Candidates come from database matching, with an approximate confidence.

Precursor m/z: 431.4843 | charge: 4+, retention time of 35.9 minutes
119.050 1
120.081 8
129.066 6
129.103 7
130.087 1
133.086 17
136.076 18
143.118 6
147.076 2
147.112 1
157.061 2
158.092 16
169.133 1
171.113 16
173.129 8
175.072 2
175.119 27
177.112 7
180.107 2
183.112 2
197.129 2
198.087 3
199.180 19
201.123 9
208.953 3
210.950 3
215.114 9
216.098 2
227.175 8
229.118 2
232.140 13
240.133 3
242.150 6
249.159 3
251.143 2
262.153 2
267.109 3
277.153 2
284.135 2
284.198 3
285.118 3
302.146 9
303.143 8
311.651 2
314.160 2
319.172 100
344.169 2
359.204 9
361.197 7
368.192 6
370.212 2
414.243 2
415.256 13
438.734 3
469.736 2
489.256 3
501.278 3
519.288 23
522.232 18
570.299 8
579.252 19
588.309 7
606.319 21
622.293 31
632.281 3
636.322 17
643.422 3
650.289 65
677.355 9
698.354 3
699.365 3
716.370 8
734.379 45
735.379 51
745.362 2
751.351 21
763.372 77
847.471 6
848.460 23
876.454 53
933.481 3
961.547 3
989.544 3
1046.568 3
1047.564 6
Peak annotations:
- int(GA), 129.07
- imm Y, 136.08
- int(LG-CO), 143.12
- int(SS-CO), 147.08
- int(SS-H2O), 157.06
- y1-NH3, 158.09
- int(LG), 171.11
- int(SL-CO), 173.13
- int(SS), 175.07
- y1, 175.12
- int(SL-H2O), 183.11
- int(GAS-H2O), 198.09
- int(LL-CO), 199.18
- int(SL), 201.12
- y2-NH3, 215.11
- int(GAS), 216.10
- int(LL), 227.18
- y2, 232.14
- int(GAL), 242.15
- y5-H2O²⁺, 251.14
- int(LLG), 284.20
- y3-NH3, 302.15
- b2-NH3, 303.14
- y3, 319.17
- y4-H2O, 414.24
- b8²⁺, 438.73
- y5-H2O, 501.28
- y5, 519.29
- b4, 522.23
- b5, 579.25
- y6-H2O, 588.31
- y6, 606.32
- a6, 622.29
- b6-H2O, 632.28
- b6, 650.29
- y7, 677.36
- y8-H2O, 716.37
- y8, 734.38
- a7, 735.38
- b7-H2O, 745.36
- b7, 763.37
- y9, 847.47
- a8, 848.46
- b8, 876.45
- a9, 961.55
- b9, 989.54
- b10, 1046.57
Hits:
- YRSDGALLLGASSLSGR | almost certain, 99%
PTMs: none; Elemental formula: C73H123N23O25; Monoisotopic mass: 1721.9060 Da; Precursor mass error: +1.2 ppm; Explained intensity: 80%; Bonds covered: 12 of 16; Protein's organism: Homo sapiens; Precursor neutral mass: 1721.908 Da; Order not shown by the fragments: Y1-D4, S13-L14

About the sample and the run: This sample is of Homo sapiens origin. Sample details: strain: HEK293T; material: cells; treatment: paclitaxel (mitotic arrest); time: mitosis; medium: DMEM with 10% fetal bovine serum; extract: anti-FLAG immunoprecipitation, in-gel digest. Digestion protease: trypsin. These are HCD spectra acquired on Q Exactive HF.